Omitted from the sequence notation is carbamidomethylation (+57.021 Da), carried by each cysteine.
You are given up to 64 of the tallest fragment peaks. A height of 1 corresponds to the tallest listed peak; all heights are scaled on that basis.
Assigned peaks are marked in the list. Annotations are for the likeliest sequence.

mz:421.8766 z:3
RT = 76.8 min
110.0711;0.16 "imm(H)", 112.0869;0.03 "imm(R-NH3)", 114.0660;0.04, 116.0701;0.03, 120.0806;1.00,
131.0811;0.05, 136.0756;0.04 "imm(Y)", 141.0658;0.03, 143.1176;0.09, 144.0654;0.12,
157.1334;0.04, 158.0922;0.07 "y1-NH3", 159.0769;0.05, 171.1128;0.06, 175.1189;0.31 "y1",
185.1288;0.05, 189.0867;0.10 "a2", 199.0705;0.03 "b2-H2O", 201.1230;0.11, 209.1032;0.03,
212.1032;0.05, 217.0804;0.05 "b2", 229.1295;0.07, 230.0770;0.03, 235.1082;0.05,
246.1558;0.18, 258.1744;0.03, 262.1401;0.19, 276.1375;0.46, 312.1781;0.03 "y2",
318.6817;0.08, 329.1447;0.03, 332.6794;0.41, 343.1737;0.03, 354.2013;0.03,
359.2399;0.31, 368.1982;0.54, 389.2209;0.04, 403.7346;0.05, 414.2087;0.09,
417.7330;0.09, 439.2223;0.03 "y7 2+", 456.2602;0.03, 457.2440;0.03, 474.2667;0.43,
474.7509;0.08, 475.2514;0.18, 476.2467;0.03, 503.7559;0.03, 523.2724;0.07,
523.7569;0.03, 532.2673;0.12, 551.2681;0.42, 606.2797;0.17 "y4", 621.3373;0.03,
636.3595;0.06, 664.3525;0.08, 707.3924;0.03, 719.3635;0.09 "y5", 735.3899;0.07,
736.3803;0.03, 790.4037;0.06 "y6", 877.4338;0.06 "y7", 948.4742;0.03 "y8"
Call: DTVASALMYHR
Est. probability: 0.99
Formula: C54H86N16O17S | Backbone bonds with an ion: 8 of 10 | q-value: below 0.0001 | Protein: Kelch-like protein 22 (Klhl22, Q99JN2) | Protein's organism: Mus musculus
Further peaks fit a co-eluting peptide: RGEAHLAVNDFDLAR/4 at m/z 421.72, with y2 246.1558, b3 343.1737, y3 359.2399, b4 414.2087, y4 474.2667, b5 551.2681, y5 621.3373, b6 664.3525, b7 735.3899

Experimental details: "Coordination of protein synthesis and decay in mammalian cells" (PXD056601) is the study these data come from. Organism of origin: Mus musculus. Protease used: trypsin. Instrument: Orbitrap Exploris 480; fragmentation: HCD.